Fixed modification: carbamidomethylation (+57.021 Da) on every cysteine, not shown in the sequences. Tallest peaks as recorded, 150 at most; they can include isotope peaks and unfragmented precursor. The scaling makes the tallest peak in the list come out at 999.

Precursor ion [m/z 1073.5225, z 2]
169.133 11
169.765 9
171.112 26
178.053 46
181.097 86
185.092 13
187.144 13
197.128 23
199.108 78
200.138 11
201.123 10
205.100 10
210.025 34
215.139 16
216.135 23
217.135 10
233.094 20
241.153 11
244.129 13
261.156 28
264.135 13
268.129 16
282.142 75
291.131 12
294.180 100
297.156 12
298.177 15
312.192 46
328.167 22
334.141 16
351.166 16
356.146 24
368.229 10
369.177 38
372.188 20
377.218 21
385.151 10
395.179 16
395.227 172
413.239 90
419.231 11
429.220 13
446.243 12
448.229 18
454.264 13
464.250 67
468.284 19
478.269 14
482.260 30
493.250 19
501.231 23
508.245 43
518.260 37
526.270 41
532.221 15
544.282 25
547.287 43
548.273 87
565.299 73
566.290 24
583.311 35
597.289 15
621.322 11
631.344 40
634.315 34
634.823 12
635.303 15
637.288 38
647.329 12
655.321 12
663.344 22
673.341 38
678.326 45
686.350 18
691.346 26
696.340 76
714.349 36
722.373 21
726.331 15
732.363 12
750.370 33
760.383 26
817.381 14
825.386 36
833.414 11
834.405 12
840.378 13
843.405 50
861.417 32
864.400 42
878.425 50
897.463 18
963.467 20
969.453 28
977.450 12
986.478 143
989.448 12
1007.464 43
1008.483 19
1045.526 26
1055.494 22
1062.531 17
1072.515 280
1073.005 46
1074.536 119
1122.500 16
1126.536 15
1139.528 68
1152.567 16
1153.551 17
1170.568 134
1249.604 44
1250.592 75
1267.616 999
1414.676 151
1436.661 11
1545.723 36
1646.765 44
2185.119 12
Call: STPTLTMFPPSPEELQENK
Conf.: firm
Formula: C94H148N22O33S
Calculated monoisotopic mass: 2145.0300 Da
Precursor error: +0.2 ppm
Matched intensity: 55%
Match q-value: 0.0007
Source protein: Ig lambda-3 chain C region (Iglc3, P01845)
Taxon: Mus musculus
Measured neutral mass: 2145.030 Da
Residues the ladder does not order: S1-L5, P10-S11, P12-E13, Q16-E17, N18-K19
Fragment annotation: 261.156 (y(2)) | 518.260 (y(4)) | 631.344 (y(5)) | 760.383 (y(6)) | 986.478 (y(8)) | 1170.568 (y(10)) | 1267.616 (y(11)) | 634.315 (y(11) 2+) | 1414.676 (y(12)) | 1545.723 (y(13)) | 1646.765 (y(14)) | 732.363 (b(7)) | 244.129 (y(2)-NH3) | 372.188 (y(3)-H2O) | 501.231 (y(4)-NH3) | 969.453 (y(8)-NH3) | 1055.494 (y(9)-H2O) | 1152.567 (y(10)-H2O) | 1153.551 (y(10)-NH3) | 1249.604 (y(11)-H2O) | 1250.592 (y(11)-NH3) | 268.129 (b(3)-H2O) | 369.177 (b(4)-H2O) | 482.260 (b(5)-H2O) | 583.311 (b(6)-H2O) | 714.349 (b(7)-H2O) | 861.417 (b(8)-H2O) | 171.112 (internal TP-CO) | 181.097 (internal TP-H2O) | 185.092 (internal PS) | 187.144 (internal TL-CO) | 197.128 (internal TL-H2O) | 199.108 (internal TP) | 205.100 (internal TM-CO) | 215.139 (internal TL) | 233.094 (internal TM) | 294.180 (internal PTL-H2O) | 312.192 (internal PTL) | 356.146 (internal PEE) | 413.239 (internal TPTL) | 493.250 (internal LTMF) | 544.282 (internal PTLTM) | 597.289 (internal PEELQ) | 637.288 (internal PPSPEE) | 691.346 (internal PTLTMF) | 726.331 (internal PEELQE) | 634.823 (y(11) 2+ iso1)

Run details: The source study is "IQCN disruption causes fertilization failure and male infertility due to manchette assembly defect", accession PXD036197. Sample source (organism): Mus musculus. The study examines how loss of the IQ-motif protein IQCN causes sperm head defects and fertilization failure. Calmodulin was immunoprecipitated from testes of wild-type and Iqcn knockout mice (two per group) and co-precipitated proteins were quantified label-free by LC-MS to find calmodulin-binding proteins altered by IQCN loss. The sample: strain: C57BL/6J; material: testis; time: 8 weeks of age; extract: calmodulin immunoprecipitation eluate. Digestion protease: trypsin. The experiment used Q Exactive HF as its mass spectrometer. Fragment peaks have been charge-reduced to 1+ wherever their charge could be determined.